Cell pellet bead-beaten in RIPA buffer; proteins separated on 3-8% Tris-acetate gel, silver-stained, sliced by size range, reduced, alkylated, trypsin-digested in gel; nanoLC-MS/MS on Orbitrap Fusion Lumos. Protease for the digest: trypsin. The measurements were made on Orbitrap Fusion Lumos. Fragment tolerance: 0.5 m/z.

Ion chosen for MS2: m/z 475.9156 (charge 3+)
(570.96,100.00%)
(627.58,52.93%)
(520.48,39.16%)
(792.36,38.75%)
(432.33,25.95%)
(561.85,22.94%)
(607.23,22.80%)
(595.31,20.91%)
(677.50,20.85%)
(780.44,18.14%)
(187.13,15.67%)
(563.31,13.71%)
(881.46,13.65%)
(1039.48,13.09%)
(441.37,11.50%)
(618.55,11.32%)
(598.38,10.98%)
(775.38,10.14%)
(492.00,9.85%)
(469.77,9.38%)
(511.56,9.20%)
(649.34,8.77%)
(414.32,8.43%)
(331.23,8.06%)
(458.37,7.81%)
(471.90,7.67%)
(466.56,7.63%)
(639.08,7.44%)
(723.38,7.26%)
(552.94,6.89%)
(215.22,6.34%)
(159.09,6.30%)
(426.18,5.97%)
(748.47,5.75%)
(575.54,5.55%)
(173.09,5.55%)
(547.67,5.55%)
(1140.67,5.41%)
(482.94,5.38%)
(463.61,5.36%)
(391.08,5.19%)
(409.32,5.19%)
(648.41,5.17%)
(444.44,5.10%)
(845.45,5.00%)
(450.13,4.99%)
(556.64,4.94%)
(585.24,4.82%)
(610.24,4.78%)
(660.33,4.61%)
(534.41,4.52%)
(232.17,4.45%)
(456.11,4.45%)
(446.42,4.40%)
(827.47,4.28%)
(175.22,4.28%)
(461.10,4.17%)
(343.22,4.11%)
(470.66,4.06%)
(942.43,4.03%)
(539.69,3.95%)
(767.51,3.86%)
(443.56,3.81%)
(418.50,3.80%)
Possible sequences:
#1 ATITGTTGKGEYAR (prob. 99%)
Molecular formula: C60H100N18O22 | Mass error: -0.7 ppm | Intensity explained: 52% | Measured neutral mass: 1424.725 Da
Identified fragments:
y11++: 570.96
y12++: 627.58
y10++: 520.48
y8-H2O++: 432.33
y11-H2O++: 561.85
y5+: 595.31
y7+: 780.44
y8+: 881.46
y10+: 1039.48
y8++: 441.37
y9++: 492.00
y10-H2O++: 511.56
y6+: 723.38
b5-H2O+: 426.18
b2+: 173.09
y11+: 1140.67
y3+: 409.32
b5+: 444.44
y1+: 175.22